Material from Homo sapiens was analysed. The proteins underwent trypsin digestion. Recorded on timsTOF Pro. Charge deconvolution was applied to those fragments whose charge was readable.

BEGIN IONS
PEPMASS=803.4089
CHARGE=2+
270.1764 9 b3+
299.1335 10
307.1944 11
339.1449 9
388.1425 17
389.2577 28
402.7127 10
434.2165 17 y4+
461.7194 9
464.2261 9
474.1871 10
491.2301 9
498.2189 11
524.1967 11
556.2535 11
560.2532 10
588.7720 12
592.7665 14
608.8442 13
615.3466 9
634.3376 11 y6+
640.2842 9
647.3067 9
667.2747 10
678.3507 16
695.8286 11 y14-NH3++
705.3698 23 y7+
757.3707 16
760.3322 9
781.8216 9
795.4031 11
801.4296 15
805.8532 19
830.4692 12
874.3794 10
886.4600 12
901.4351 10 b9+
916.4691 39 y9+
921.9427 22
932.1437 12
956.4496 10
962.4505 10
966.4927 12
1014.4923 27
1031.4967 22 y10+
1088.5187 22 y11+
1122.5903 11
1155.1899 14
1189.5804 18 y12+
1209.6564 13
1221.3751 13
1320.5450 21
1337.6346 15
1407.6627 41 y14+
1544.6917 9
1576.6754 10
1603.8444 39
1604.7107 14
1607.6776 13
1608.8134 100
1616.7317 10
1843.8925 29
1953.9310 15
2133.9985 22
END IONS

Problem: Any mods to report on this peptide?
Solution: No, none.

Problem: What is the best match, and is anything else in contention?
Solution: VVAFTGDNPASLAGMR (firm)

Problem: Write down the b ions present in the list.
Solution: b3 and b9.

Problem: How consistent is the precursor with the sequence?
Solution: Using the theoretical m/z of 803.4063, one obtains an error of +3.2 ppm.